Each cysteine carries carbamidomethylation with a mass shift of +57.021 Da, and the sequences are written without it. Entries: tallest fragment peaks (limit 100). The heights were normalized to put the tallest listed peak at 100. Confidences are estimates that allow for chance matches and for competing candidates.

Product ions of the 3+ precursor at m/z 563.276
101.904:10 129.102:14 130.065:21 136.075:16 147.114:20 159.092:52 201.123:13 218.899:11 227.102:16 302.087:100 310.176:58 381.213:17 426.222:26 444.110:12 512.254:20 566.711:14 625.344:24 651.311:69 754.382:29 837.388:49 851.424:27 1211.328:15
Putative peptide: GDLHIDWPELMAYK, 0.99
Modified residues: none
Share of listed intensity explained: 69%
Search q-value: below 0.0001
Source protein: Pyridine nucleotide-disulfide oxidoreductase (BSQ49_09190, A0A3Q8CKN7)
Residues: 72-85
Species: Liquorilactobacillus hordei
Stretches of unproven order: G1-D6
Annotated peaks:
y1: 147.11
y2: 310.18
y3: 381.21
y4: 512.25
y5: 625.34
y6: 754.38
y7: 851.42
y7²⁺: 426.22
b6: 651.31
b7: 837.39
y1-H2O: 129.10
internal PE: 227.10
immonium Y: 136.08
immonium W: 159.09

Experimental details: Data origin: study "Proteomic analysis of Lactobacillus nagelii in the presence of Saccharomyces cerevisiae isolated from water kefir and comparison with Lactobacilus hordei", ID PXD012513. Conditions of this sample: organism: Liquorilactobacillus hordei; strain: TMW 1.1822; material: whole culture cells; treatment: none (single culture); time: 10 hour; medium: water kefir medium. Proteins were subjected to digestion with trypsin. Fragmentation by HCD; spectra measured on Q Exactive HF.